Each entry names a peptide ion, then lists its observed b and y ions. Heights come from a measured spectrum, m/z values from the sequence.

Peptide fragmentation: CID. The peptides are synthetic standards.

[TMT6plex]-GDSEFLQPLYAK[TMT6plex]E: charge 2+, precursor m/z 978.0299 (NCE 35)
```text
287.192, 1.1 b1
402.219, 18.0 b2
475.281, 1.1 y6^2+
489.251, 4.5 b3
505.318, 9.0 y2
539.311, 16.9 y7^2+
576.355, 19.1 y3
595.853, 10.1 y8^2+
618.293, 23.6 b4
669.387, 5.6 y9^2+
733.908, 7.9 y10^2+
739.419, 15.7 y4
765.362, 28.1 b5
777.424, 6.7 y11^2+
834.938, 29.2 y12^2+
852.503, 5.6 y5
878.446, 65.2 b6
904.503, 57.3 b12^2+
949.556, 100.0 y6
1006.504, 58.4 b7
1077.614, 11.2 y7
1103.557, 3.4 b8
1190.698, 21.4 y8
1216.641, 10.1 b9
1337.767, 12.4 y9
1379.704, 19.1 b10
1450.742, 6.7 b11
1466.809, 4.5 y10
1553.841, 11.2 y11
1668.868, 2.2 y12
```

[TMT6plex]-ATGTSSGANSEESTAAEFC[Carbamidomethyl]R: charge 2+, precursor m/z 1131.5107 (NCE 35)
```text
335.150, 3.0 y2
402.255, 19.0 b2
459.276, 20.0 b3
482.218, 58.0 y3
560.324, 31.0 b4
600.253, 3.0 y10^2+
611.261, 23.0 y4
643.770, 2.0 y11^2+
647.356, 29.0 b5
682.298, 33.0 y5
700.791, 3.0 y12^2+
734.388, 29.0 b6
736.310, 5.0 y13^2+
753.335, 35.0 y6
791.410, 29.0 b7
808.336, 2.0 y15^2+
854.383, 29.0 y7
862.447, 34.0 b8
902.376, 3.0 y17^2+
930.887, 2.0 y18^2+
941.415, 100.0 y8
976.490, 54.0 b9
981.411, 3.0 y19^2+
1063.522, 20.0 b10
1070.457, 73.0 y9
1192.564, 46.0 b11
1199.500, 25.0 y10
1286.532, 46.0 y11
1321.607, 74.0 b12
1400.575, 47.0 y12
1408.639, 23.0 b13
1471.612, 25.0 y13
1509.687, 18.0 b14
1528.633, 58.0 y14
1580.724, 37.0 b15
1615.665, 50.0 y15
1651.761, 37.0 b16
1702.697, 48.0 y16
1780.803, 56.0 b17
1803.745, 10.0 y17
1860.766, 35.0 y18
1927.872, 13.0 b18
1961.814, 48.0 y19
```

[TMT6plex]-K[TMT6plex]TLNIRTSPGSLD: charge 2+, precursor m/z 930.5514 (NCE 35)
```text
488.235, 13.8 y5
575.267, 3.4 y6
586.817, 6.9 y11^2+
587.428, 27.6 b1
592.898, 13.8 b6^2+
637.341, 1.7 y12^2+
643.421, 6.9 b7^2+
676.315, 1.7 y7
686.937, 13.8 b8^2+
688.476, 6.9 b2
735.464, 1.7 b9^2+
763.975, 27.6 b10^2+
801.560, 12.1 b3
807.491, 74.1 b11^2+
832.416, 19.0 y8
864.033, 100.0 b12^2+
915.603, 31.0 b4
945.500, 5.2 y9
1028.687, 17.2 b5
1059.543, 15.5 y10
1172.627, 8.6 y11
1184.788, 5.2 b6
1273.675, 27.6 y12
1285.836, 3.4 b7
1372.868, 6.9 b8
1613.974, 3.4 b11
```

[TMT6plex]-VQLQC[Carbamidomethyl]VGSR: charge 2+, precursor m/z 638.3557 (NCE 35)
```text
319.172, 9.0 y3
329.239, 42.0 b1
418.241, 10.0 y4
457.297, 47.0 b2
570.381, 30.0 b3
578.271, 17.0 y5
698.440, 42.0 b4
706.330, 26.0 y6
819.414, 39.0 y7
858.471, 35.0 b5
947.473, 100.0 y8
957.539, 44.0 b6
1014.560, 18.0 b7
1101.592, 21.0 b8
```

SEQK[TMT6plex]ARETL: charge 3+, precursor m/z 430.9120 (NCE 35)
```text
132.102, 4.0 y1
217.082, 17.0 b2
233.150, 4.0 y2
345.140, 3.0 b3
351.703, 21.0 b4^2+
362.192, 3.0 y3
387.221, 27.0 b5^2+
465.272, 17.0 b6^2+
473.798, 35.0 y6^2+
518.293, 7.0 y4
529.793, 31.0 b7^2+
537.827, 100.0 y7^2+
580.317, 89.0 b8^2+
589.330, 22.0 y5
602.348, 2.0 y8^2+
```

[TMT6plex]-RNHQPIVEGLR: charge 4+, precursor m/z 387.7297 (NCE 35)
```text
175.119, 3.6 y1
237.637, 1.2 y4^2+
255.815, 2.4 b4^3+
287.171, 8.3 y5^2+
288.203, 10.7 y2
319.190, 1.2 b3^2+
325.861, 100.0 b6^3+
345.224, 20.2 y3
350.201, 9.5 y9^3+
358.884, 39.3 b7^3+
401.898, 40.5 b8^3+
420.905, 4.8 b9^3+
456.269, 3.6 y8^2+
458.600, 2.4 b10^3+
474.267, 36.9 y4
488.288, 72.6 b6^2+
537.822, 17.9 b7^2+
573.336, 35.7 y5
602.343, 1.2 b8^2+
```

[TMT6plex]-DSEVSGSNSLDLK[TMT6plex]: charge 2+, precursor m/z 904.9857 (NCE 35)
```text
345.197, 14.0 b1
376.276, 18.0 y1
432.229, 7.0 b2
489.360, 100.0 y2
561.272, 44.0 b3
604.387, 17.0 y3
660.340, 28.0 b4
717.471, 8.0 y4
747.372, 18.0 b5
804.394, 17.0 b6
918.546, 7.0 y6
1005.578, 14.0 y7
1062.599, 20.0 y8
1092.501, 10.0 b9
1149.631, 35.0 y9
1205.585, 9.0 b10
1248.700, 17.0 y10
1320.612, 94.0 b11
1377.742, 3.0 y11
1433.696, 10.0 b12
1464.774, 14.0 y12
```

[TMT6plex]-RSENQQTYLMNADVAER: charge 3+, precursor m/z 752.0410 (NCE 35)
```text
301.677, 6.0 b3^2+
304.162, 2.0 y2
358.698, 6.0 b4^2+
375.199, 5.0 y3
386.271, 1.0 b1
387.691, 1.0 y7^2+
422.727, 7.0 b5^2+
473.303, 6.0 b2
474.267, 51.0 y4
486.757, 20.0 b6^2+
509.753, 2.0 y9^2+
537.281, 25.0 b7^2+
589.294, 53.0 y5
591.285, 16.0 y10^2+
602.346, 9.0 b3
618.812, 74.0 b8^2+
641.808, 20.0 y11^2+
660.331, 16.0 y6
675.354, 53.0 b9^2+
705.838, 4.0 y12^2+
716.389, 10.0 b4
740.874, 28.0 b10^2+
769.867, 3.0 y13^2+
774.374, 39.0 y7
797.896, 27.0 b11^2+
833.414, 13.0 b12^2+
844.447, 5.0 b5
890.928, 100.0 b13^2+
905.415, 46.0 y8
940.462, 11.0 b14^2+
972.506, 8.0 b6
975.981, 21.0 b15^2+
1018.499, 33.0 y9
1040.502, 38.0 b16^2+
1073.554, 6.0 b7
1181.562, 15.0 y10
1236.617, 4.0 b8
1282.610, 9.0 y11
1349.701, 6.0 b9
1410.668, 2.0 y12
1480.742, 2.0 b10
1652.770, 2.0 y14
```

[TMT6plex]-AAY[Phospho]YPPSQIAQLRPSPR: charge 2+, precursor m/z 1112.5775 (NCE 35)
```text
359.204, 4.0 y3
372.244, 22.0 b2
456.257, 30.0 y4
462.772, 3.0 y8^2+
612.358, 15.0 y5
615.274, 26.0 b3
626.860, 1.0 y11^2+
675.386, 2.0 y12^2+
723.912, 27.0 y13^2+
725.442, 17.0 y6
778.337, 78.0 b4
805.444, 47.0 y14^2+
853.500, 16.0 y7
875.390, 11.0 b5
884.953, 6.0 b13^2+
924.537, 48.0 y8
926.959, 12.0 y15^2+
933.479, 8.0 b14^2+
962.477, 35.0 y16^2+
972.443, 6.0 b6
976.995, 20.0 b15^2+
1025.522, 31.0 b16^2+
1037.621, 38.0 y9
1059.475, 69.0 b7
1165.680, 12.0 y10
1187.534, 9.0 b8
1252.712, 2.0 y11
1300.618, 31.0 b9
1349.765, 10.0 y12
1371.655, 13.0 b10
1446.818, 100.0 y13
1499.713, 11.0 b11
1609.881, 9.0 y14
1612.797, 16.0 b12
1768.898, 33.0 b13
1852.911, 2.0 y15
1865.951, 4.0 b14
1923.948, 3.0 y16
1952.983, 7.0 b15
```

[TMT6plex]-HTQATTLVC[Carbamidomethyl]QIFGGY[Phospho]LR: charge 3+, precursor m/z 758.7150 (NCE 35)
```text
288.203, 4.0 y2
298.671, 1.0 b3^2+
334.190, 3.0 b4^2+
367.229, 1.0 b1
384.714, 1.0 b5^2+
435.238, 2.0 b6^2+
468.277, 1.0 b2
491.780, 9.0 b7^2+
517.247, 2.0 y8^2+
531.233, 8.0 y3
541.314, 13.0 b8^2+
588.254, 16.0 y4
596.335, 2.0 b3
597.262, 10.0 y9^2+
621.329, 9.0 b9^2+
645.276, 46.0 y5
646.797, 28.0 y10^2+
667.372, 4.0 b4
685.358, 45.0 b10^2+
703.339, 14.0 y11^2+
741.900, 100.0 b11^2+
768.420, 3.0 b5
792.344, 51.0 y6
804.386, 3.0 y13^2+
815.435, 48.0 b12^2+
839.905, 2.0 y14^2+
843.945, 25.0 b13^2+
869.468, 3.0 b6
872.456, 17.0 b14^2+
903.934, 1.0 y15^2+
905.428, 13.0 y7
954.458, 2.0 y16^2+
982.552, 5.0 b7
993.971, 9.0 b15^2+
1033.487, 3.0 y8
1050.513, 12.0 b16^2+
1081.620, 10.0 b8
1193.517, 6.0 y9
1241.651, 2.0 b9
1292.586, 2.0 y10
```

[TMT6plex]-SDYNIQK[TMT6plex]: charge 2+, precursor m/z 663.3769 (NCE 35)
```text
317.202, 12.0 b1
376.276, 37.0 y1
432.229, 96.7 b2
447.766, 1.1 y5^2+
504.334, 40.2 y2
505.279, 9.8 y6^2+
595.292, 18.5 b3
617.418, 25.0 y3
709.335, 35.9 b4
731.461, 22.8 y4
822.419, 33.7 b5
894.525, 100.0 y5
950.478, 32.6 b6
1009.552, 20.7 y6
```

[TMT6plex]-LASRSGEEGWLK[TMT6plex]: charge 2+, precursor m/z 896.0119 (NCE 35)
```text
343.254, 12.0 b1
376.276, 55.0 y1
414.291, 12.0 b2
465.764, 2.0 b7^2+
489.360, 33.0 y2
501.323, 8.0 b3
530.285, 4.0 b8^2+
558.796, 3.0 b9^2+
645.854, 7.0 y9^2+
651.836, 16.0 b10^2+
657.424, 19.0 b4
675.439, 17.0 y3
689.370, 7.0 y10^2+
708.378, 13.0 b11^2+
724.888, 17.0 y11^2+
732.461, 100.0 y4
744.457, 7.0 b5
801.478, 12.0 b6
861.503, 57.0 y5
930.521, 63.0 b7
990.546, 4.0 y6
1047.567, 18.0 y7
1059.563, 74.0 b8
1116.585, 20.0 b9
1134.599, 35.0 y8
1290.700, 2.0 y9
1302.664, 18.0 b10
1377.732, 4.0 y10
1415.748, 34.0 b11
1448.770, 9.0 y11
```